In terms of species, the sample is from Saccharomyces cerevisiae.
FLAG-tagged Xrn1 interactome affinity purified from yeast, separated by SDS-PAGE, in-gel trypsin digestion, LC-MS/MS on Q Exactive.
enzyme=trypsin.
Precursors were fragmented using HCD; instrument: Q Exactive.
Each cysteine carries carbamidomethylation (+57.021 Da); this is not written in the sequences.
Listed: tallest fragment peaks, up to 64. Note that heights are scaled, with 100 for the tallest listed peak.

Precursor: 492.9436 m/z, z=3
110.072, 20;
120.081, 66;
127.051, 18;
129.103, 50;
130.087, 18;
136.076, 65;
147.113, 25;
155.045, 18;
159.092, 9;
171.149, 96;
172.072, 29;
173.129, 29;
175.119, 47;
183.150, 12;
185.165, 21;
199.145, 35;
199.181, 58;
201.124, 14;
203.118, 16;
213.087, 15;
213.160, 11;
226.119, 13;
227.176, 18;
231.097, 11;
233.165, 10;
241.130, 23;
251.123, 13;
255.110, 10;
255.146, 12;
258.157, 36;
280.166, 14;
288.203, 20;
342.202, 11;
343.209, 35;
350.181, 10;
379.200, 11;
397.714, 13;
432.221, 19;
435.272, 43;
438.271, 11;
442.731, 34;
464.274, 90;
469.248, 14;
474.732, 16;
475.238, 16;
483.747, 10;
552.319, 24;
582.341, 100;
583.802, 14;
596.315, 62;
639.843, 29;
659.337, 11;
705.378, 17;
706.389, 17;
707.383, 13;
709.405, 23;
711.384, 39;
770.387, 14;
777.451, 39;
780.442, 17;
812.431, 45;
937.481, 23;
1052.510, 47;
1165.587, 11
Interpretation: VVLLDCPLEYKK, probability 99%
Modified residues: only the fixed ones; Chemical formula: C68H113N15O19S; Protein's organism: Saccharomyces cerevisiae; Stretches of unproven order: P7-E9, Y10-K11
Annotation:
a2 171.15
immonium Y 136.08
y1-H2O 129.10
y8 1052.51
y6 777.45
b2 199.15
y10++ 639.84
y1 147.11
y7 937.48
y1-NH3 130.09
y7++ 469.25
y9 1165.59
y3 438.27
internal LLD 342.20